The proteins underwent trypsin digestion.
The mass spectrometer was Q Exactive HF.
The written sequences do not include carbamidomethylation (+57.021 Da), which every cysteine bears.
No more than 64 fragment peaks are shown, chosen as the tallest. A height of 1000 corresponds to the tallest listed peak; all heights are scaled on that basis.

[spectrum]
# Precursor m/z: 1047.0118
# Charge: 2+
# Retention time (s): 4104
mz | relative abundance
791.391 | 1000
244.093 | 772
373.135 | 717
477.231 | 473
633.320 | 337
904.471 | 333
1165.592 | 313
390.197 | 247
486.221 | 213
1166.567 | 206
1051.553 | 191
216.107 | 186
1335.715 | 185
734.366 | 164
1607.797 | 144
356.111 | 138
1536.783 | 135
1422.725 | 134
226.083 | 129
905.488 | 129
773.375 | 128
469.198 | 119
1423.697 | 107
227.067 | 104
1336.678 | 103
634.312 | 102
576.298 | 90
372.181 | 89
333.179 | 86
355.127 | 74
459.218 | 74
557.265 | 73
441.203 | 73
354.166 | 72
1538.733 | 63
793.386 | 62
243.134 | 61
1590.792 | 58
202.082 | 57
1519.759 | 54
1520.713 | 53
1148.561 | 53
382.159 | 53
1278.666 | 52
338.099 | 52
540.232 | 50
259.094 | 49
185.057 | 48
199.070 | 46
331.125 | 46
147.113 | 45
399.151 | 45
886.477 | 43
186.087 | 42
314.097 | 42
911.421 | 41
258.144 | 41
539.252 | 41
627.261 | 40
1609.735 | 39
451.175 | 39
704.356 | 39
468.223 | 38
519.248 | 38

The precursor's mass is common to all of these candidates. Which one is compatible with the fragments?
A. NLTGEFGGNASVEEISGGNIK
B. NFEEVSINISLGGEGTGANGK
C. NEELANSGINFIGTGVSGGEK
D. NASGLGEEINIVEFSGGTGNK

NEELANSGINFIGTGVSGGEK, labeled C. Ion matches (b and y): 1 for A, 1 for B, 20 for C and 3 for D.

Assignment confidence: 99%
Marked peaks: 791.391 is y9 | 244.093 is b2 | 373.135 is b3 | 477.231 is y5 | 633.320 is y7 | 904.471 is y10 | 1165.592 is y12 | 390.197 is y4 | 486.221 is b4 | 1051.553 is y11 | 1335.715 is y14 | 734.366 is y8 | 1607.797 is y17 | 356.111 is b3-NH3 | 1536.783 is y16 | 1422.725 is y15 | 226.083 is b2-H2O | 773.375 is y9-H2O | 469.198 is b4-NH3 | 227.067 is b2-NH3 | 576.298 is y6 | 372.181 is y4-H2O | 333.179 is y3 | 355.127 is b3-H2O | 459.218 is y5-H2O | 557.265 is b5 | 243.134 is internal EL | 1590.792 is y17-NH3 | 202.082 is internal NS | 1519.759 is y16-NH3 | 1148.561 is y12-NH3 | 1278.666 is y13 | 540.232 is b5-NH3 | 259.094 is internal EE | 331.125 is internal SGGE | 147.113 is y1 | 886.477 is y10-H2O | 186.087 is internal AN | 911.421 is b9-NH3 | 258.144 is y2-H2O | 539.252 is b5-H2O